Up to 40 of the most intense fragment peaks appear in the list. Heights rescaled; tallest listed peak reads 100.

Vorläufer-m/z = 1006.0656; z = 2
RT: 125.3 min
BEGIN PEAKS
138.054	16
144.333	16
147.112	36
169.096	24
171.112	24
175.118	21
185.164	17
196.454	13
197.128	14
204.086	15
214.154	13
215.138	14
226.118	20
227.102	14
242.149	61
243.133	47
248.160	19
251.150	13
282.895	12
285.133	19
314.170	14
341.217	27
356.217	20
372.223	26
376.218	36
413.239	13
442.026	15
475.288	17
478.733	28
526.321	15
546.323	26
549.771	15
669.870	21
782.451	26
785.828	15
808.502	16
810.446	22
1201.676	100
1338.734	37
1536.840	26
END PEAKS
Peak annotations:
m/z 147.112: y1
m/z 248.160: y2
m/z 376.218: y4
m/z 475.288: y5
m/z 546.323: y6
m/z 1201.676: y13
m/z 1338.734: y14
m/z 669.870: y14^2
m/z 243.133: b2
m/z 356.217: b3
m/z 526.321: b5
m/z 810.446: b7
m/z 1536.840: b15
m/z 215.138: a2
m/z 782.451: a7
m/z 171.112: int. VA
m/z 285.133: int. FH
m/z 341.217: int. LAVG
m/z 413.239: int. ELVA
Top hit: LELVAFHPTSSGLLAVGATK, secure, 99%
PTMs: none
Formula: C92H151N23O27
Calculated monoisotopic mass: 2010.1150 Da
Intensity explained: 58%
Bonds covered: 10 of 19
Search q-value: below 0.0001
Residues whose order the peaks leave open: L1-E2, V4-A5, P8-L14, G17-A18

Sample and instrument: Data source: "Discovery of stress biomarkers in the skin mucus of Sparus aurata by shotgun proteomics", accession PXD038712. Species sampled: Sparus aurata. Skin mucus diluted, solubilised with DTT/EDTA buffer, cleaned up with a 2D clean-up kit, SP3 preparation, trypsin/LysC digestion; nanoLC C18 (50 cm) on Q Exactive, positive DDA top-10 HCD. Sample details: material: skin mucus; treatment: hypoxia. The sample was digested using trypsin. These spectra were measured on Q Exactive.